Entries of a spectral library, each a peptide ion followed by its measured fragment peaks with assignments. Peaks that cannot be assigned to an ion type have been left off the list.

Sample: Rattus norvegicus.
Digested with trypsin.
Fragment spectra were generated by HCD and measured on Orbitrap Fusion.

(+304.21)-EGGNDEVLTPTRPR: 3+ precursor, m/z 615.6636
158.092,254 = y(1)-17 | 175.119,1000 = y(1) | 272.171,268 = y(2) | 305.214,330 = tag ion
313.690,143 = y(5)^2 | 434.257,262 = b(1) | 609.346,311 = y(5)-17 | 626.373,380 = y(5)
662.342,167 = b(4) | 710.394,169 = y(6)-17 | 727.421,142 = y(6) | 777.369,386 = b(5)
906.412,414 = b(6)
Posterior probability: 0.99

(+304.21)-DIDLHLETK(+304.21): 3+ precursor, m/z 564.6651
215.139,24 = int LE-28 | 223.155,132 = int LH-28 | 243.134,20 = int LE | 251.150,306 = int LH
305.214,122 = tag ion | 362.182,49 = int HLE-18 | 364.234,60 = int LHL | 380.193,24 = int HLE
420.241,171 = b(1) | 449.751,203 = b(5)^2 | 451.320,242 = y(1) | 457.275,25 = y(5)-18^2
466.280,62 = y(5)^2 | 505.331,19 = a(2) | 506.293,31 = b(6)^2 | 522.822,25 = y(6)^2
533.325,72 = b(2) | 552.367,286 = y(2) | 570.814,29 = b(7)^2 | 648.352,1000 = b(3)
663.400,75 = y(3)-18 | 681.410,331 = y(3) | 733.441,97 = a(4) | 761.436,713 = b(4)
776.484,21 = y(4)-18 | 794.494,251 = y(4) | 870.499,23 = a(5) | 898.495,34 = b(5)
931.553,31 = y(5)
Posterior probability: 0.99

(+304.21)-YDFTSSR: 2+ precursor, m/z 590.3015
120.081,96 = imm(F) | 158.092,144 = y(1)-17 | 175.119,380 = y(1) | 245.124,101 = y(2)-17
262.151,91 = y(2) | 305.214,54 = tag ion | 332.156,92 = y(3)-17 | 349.183,84 = y(3)
364.150,43 = int DFT | 433.204,56 = y(4)-17 | 440.282,45 = a(1) | 450.230,88 = y(4)
468.278,105 = b(1) | 579.288,76 = y(5)-18 | 581.296,51 = precursor-18^2 | 583.304,403 = b(2)
597.298,1000 = y(5) | 695.297,33 = y(6)-17 | 712.325,62 = y(6) | 730.373,135 = b(3)
813.411,34 = b(4)-18 | 831.419,32 = b(4)
Posterior probability: 0.99

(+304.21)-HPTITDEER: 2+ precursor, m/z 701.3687
158.092,93 = y(1)-17 | 175.119,448 = y(1) | 181.097,52 = int PT-18 | 199.107,68 = int PT
217.082,29 = int TD | 287.135,65 = y(2)-17 | 304.161,548 = y(2) | 305.214,263 = tag ion
346.124,33 = int TDE | 413.239,38 = int PTIT | 414.278,728 = a(1) | 415.193,58 = y(3)-18
433.204,666 = y(3) | 442.273,970 = b(1) | 485.269,52 = b(6)^2 | 528.266,96 = int PTITD
531.204,45 = y(4)-17 | 548.231,56 = y(4) | 632.252,30 = y(5)-17 | 640.373,41 = b(3)
649.278,58 = y(5) | 657.308,30 = int PTITDE | 692.363,44 = precursor-18^2 | 753.457,36 = b(4)
762.362,49 = y(6) | 863.410,51 = y(7) | 942.452,82 = y(8)-18 | 943.439,94 = y(8)-17
960.462,1000 = y(8) | 969.532,79 = b(6)
Posterior probability: 0.99

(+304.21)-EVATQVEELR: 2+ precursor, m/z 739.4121
158.092,200 = y(1)-17 | 175.119,739 = y(1) | 259.092,83 = int EE | 271.176,152 = y(2)-17
288.203,1000 = y(2) | 305.214,331 = tag ion | 400.219,93 = y(3)-17 | 406.262,165 = a(1)
417.245,398 = y(3) | 434.256,662 = b(1) | 505.330,93 = a(2) | 529.260,83 = y(4)-17
533.325,361 = b(2) | 546.287,73 = y(4) | 604.361,311 = b(3) | 645.355,104 = y(5)
705.409,179 = b(4) | 730.404,77 = precursor-18^2 | 773.413,83 = y(6) | 815.458,81 = b(5)-18
833.467,323 = b(5) | 874.460,124 = y(7) | 932.535,124 = b(6) | 945.497,228 = y(8)
1044.564,464 = y(9) | 1061.577,132 = b(7) | 1173.604,83 = b(8)-17 | 1190.619,132 = b(8)
Posterior probability: 0.99

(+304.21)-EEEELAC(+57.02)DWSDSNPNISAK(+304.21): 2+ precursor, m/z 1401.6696
159.092,52 = imm(W) | 184.108,31 = int NP-28 | 212.103,154 = int NP | 305.214,284 = tag ion
325.188,46 = int PNI | 406.262,119 = a(1) | 434.257,400 = b(1) | 451.320,731 = y(1)
462.145,57 = int C(+57.02)DW | 522.357,386 = y(2) | 535.305,58 = a(2) | 563.299,240 = b(2)
591.378,69 = y(3)-18 | 609.389,1000 = y(3) | 664.346,91 = a(3) | 692.342,310 = b(3)
722.472,213 = y(4) | 793.389,124 = a(4) | 821.384,663 = b(4) | 906.473,72 = a(5)
933.568,630 = y(6) | 934.469,367 = b(5) | 1005.505,240 = b(6) | 1047.611,57 = y(7)
1134.640,88 = y(8) | 1280.562,252 = b(8) | 1466.638,46 = b(9) | 1869.779,41 = b(13)
Posterior probability: 0.99